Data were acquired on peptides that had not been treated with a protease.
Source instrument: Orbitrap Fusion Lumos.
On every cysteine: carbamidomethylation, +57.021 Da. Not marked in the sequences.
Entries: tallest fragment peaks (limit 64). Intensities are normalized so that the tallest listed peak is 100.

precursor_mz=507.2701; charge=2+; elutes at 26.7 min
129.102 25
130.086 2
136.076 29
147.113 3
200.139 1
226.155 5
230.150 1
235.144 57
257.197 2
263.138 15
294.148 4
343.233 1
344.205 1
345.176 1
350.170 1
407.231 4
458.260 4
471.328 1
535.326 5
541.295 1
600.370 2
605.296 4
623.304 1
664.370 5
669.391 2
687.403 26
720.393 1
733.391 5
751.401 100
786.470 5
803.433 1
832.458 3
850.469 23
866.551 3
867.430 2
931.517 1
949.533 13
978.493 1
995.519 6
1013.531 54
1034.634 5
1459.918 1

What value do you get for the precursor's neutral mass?
Mass (neutral) 1012.526 Da, computed as (m/z − 1.00728) × 2.

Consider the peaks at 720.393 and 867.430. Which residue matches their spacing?
The match is methionine (M) with oxidation: gap 147.037, residue mass 147.035.

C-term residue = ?
Lysine [K].

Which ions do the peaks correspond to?
147.113 is y1, 294.148 is y2, 407.231 is y3, 535.326 is y4, 664.370 is y5, 751.401 is y6, 850.469 is y7, 263.138 is b2, 350.170 is b3, 720.393 is b6, 867.430 is b7, 129.102 is y1-H2O, 130.086 is y1-NH3, 230.150 is y2-CH4SO, 343.233 is y3-CH4SO, 471.328 is y4-CH4SO, 600.370 is y5-CH4SO, 687.403 is y6-CH4SO, 733.391 is y6-H2O, 786.470 is y7-CH4SO, 832.458 is y7-H2O, 803.433 is b7-CH4SO, 235.144 is a2, 1013.531 is precursor, 345.176 is int. SEK, 458.260 is int. SEKI, 136.076 is immonium Y

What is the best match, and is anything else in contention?
YVSEKIM[Oxidation]K [99%]